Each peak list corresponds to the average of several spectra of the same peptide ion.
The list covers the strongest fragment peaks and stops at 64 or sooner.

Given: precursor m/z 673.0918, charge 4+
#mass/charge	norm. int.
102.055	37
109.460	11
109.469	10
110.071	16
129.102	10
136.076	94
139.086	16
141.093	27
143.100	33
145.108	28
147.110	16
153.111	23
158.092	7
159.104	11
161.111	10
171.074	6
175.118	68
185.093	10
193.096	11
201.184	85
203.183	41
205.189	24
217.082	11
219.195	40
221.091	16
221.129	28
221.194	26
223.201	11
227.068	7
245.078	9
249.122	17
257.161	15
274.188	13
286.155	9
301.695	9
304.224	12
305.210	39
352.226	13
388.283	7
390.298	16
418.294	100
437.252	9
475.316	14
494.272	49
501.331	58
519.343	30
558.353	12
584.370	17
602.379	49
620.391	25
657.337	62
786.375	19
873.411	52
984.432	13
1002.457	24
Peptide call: [+304.2054]-LTTFEDDEK[+304.2054]ESEYGYVR
Posterior probability: 99%
Modifications: an iTRAQ 8-plex tag on the N-terminus and an iTRAQ 8-plex tag on K9
Monoisotopic mass: 2688.3380 Da
From protein: V-type proton ATPase catalytic subunit A (VHA-A, O23654)
Residues: 9-25
Ion assignments: {"102.055": "Imm-E", "136.076": "Imm-Y", "158.092": "y1-NH3", "175.118": "y1", "193.096": "int(YG-CO)", "217.082": "int(ES)", "221.091": "int(YG)", "221.129": "int(TF-CO)", "227.068": "int(ED-H2O)", "245.078": "int(ED)", "249.122": "int(TF)", "257.161": "y2-NH3", "274.188": "y2", "305.210": "tag ion", "390.298": "a1", "418.294": "b1", "437.252": "y3", "494.272": "y4", "501.331": "b2-H2O", "519.343": "b2", "602.379": "b3-H2O", "620.391": "b3", "657.337": "y5", "786.375": "y6", "873.411": "y7", "984.432": "y8-H2O", "1002.457": "y8"}

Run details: Sampled organism(s): Arabidopsis thaliana. Fragmentation type: HCD.